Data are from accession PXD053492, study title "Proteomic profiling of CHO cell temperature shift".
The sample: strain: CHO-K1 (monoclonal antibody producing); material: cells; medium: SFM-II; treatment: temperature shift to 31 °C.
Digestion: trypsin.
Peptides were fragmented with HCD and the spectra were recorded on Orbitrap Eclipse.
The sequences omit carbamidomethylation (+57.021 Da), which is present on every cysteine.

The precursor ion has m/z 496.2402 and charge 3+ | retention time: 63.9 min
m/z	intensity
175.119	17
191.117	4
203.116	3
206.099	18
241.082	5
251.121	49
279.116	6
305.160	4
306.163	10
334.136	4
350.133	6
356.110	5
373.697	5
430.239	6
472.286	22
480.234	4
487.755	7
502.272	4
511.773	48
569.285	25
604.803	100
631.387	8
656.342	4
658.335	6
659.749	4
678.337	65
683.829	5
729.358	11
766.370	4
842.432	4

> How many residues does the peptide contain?
It has 12 residues.

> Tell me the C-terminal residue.
Residue: arginine (R).

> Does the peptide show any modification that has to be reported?
The answer is no.

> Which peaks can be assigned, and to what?
y1 = 175.119, a2 = 251.121, b2 = 279.116, int ADY = 350.133, y6++ = 373.697, y7++ = 430.239, y8++ = 511.773, y9++ = 569.285, y10++ = 604.803, y11++ = 678.337, y6-NH3 = 729.358

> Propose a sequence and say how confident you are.
1) MFADYLATENRR | 0.99

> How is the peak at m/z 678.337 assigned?
The peak at m/z 678.337 belongs to y11++, i.e. the last 11 residues (FADYLATENRR), charge 2+.

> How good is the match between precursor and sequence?
Computed m/z 496.2418, giving -3.1 ppm error.

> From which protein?
Coatomer subunit epsilon (COPE, Q60445), residues 86 to 97 (other genes whose proteins hold it: 1).

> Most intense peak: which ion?
Peak at m/z 604.803, assigned y10++: the last 10 residues (ADYLATENRR), charge 2+.